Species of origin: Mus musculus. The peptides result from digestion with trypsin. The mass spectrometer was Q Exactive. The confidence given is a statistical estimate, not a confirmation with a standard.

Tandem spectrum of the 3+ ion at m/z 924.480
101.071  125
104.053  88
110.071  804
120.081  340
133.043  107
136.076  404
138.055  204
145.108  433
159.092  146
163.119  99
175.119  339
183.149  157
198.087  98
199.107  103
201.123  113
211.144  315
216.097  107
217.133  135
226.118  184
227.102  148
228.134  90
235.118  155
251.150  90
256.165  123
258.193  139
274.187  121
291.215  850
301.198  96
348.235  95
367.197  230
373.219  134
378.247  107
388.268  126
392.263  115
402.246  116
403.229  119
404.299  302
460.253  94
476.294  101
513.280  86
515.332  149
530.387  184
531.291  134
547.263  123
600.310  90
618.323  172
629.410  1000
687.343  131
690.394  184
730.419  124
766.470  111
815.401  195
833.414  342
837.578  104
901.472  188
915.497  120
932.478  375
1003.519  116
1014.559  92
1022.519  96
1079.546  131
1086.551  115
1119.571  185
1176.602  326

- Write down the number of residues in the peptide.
  The peptide has 23 residues.

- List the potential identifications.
  [+144.1021]-LDSASSQVATMQSELEALHPQLK[+144.1021] (high, 90%)

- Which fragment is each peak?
  101.071 is imm(Q) | 104.053 is imm(M) | 110.071 is imm(H) | 145.108 is whole tag | 198.087 is int. SQ-18 | 216.097 is int. SQ | 226.118 is int. PQ | 228.134 is int. QV | 235.118 is int. HP | 251.150 is int. LH | 258.193 is b1 | 274.187 is y1-17 | 291.215 is y1 | 373.219 is b2 | 404.299 is y2 | 460.253 is b3 | 513.280 is b4-18 | 515.332 is y3-17 | 531.291 is b4 | 600.310 is b5-18 | 618.323 is b5 | 629.410 is y4 | 687.343 is b6-18 | 766.470 is y5 | 815.401 is b7-18 | 833.414 is b7 | 932.478 is b8 | 1003.519 is b9 | 1086.551 is b10-18

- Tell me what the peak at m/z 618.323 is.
  The peak at m/z 618.323 comes from b5, that is, the first 5 residues (LDSAS), charge 1+.

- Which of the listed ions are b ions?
  b1, b2, b3, b4, b5, b7, b8 and b9.